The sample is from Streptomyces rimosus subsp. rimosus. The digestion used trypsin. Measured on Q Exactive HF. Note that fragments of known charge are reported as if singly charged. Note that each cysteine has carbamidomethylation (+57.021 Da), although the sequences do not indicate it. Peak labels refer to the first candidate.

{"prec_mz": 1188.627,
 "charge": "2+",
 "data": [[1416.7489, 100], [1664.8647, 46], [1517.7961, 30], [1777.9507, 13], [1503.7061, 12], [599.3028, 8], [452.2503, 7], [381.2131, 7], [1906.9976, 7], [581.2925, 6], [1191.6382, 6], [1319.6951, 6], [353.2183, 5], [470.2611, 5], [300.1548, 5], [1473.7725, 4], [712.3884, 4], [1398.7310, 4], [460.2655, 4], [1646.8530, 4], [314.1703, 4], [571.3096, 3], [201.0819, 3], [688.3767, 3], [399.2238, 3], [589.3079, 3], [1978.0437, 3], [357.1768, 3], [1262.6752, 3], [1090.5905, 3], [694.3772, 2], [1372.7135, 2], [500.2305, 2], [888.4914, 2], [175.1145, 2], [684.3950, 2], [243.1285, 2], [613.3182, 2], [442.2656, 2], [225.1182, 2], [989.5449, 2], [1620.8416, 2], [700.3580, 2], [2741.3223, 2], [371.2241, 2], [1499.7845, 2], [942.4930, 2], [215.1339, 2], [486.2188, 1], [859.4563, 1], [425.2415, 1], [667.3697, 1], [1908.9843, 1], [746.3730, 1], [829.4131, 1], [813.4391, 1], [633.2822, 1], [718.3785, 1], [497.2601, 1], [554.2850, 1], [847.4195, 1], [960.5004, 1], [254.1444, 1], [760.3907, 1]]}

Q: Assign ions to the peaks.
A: y3+ +WVR 460.2655; y4+ +E 589.3079; y5+ +V 688.3767; y7+ +SI 888.4914; y8+ +T 989.5449; y9+ +T 1090.5905; y10+ +T 1191.6382; y11+ +A 1262.6752; y12+ +G 1319.6951; y13+ +P 1416.7489; y14+ +T 1517.7961; y15+ +F 1664.8647; y16+ +I 1777.9507; y17+ +E 1906.9976; y18+ +A 1978.0437; b3+ +ELG 300.1548; b4+ +V 399.2238; b5+ +A 470.2611; b6+ +E 599.3028; b7+ +I 712.3884; b8+ +F 859.4563; b9+ +T 960.5004; y13-H2O+ 1398.7310; y13-NH3++ 700.3580; y14-H2O+ 1499.7845; y15-H2O+ 1646.8530; b4-H2O+ 381.2131; b5-H2O+ 452.2503; b6-H2O+ 581.2925; b7-H2O+ 694.3772; b9-H2O+ 942.4930; a5+ 442.2656; a6+ 571.3096; a7+ 684.3950; internal AEI 314.1703; internal GVAE 357.1768

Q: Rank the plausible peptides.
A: ELGVAEIFTPGATTTSIVEWVR (firm)

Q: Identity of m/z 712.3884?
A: At m/z 712.3884 the ion is b7+, which denotes the first 7 residues (ELGVAEI), charge 1+.

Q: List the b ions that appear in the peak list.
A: b3, b4, b5, b6, b7, b8 and b9.